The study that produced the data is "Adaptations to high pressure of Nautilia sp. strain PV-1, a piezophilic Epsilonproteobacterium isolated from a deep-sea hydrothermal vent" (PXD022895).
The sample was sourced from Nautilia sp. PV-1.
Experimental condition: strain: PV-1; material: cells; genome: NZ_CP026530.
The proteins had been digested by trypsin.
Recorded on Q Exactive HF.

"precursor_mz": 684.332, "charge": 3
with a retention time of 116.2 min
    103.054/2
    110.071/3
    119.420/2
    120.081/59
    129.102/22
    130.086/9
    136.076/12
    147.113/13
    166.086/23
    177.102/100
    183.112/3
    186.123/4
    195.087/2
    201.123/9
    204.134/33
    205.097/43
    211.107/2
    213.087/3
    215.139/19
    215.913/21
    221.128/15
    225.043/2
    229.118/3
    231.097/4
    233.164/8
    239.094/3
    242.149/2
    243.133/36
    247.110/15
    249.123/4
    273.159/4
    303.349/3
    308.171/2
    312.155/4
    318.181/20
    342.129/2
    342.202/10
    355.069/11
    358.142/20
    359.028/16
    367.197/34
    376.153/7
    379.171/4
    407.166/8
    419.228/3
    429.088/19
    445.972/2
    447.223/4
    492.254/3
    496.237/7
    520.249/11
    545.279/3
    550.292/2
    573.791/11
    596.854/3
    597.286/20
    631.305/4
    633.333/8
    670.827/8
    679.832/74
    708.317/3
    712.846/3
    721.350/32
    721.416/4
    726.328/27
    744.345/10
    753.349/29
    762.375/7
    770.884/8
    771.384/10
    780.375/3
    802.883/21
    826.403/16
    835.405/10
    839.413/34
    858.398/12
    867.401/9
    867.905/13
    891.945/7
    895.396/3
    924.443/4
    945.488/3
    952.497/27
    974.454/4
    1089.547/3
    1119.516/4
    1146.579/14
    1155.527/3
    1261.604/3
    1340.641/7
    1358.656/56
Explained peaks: none made
Likeliest peptide: no peptide assigned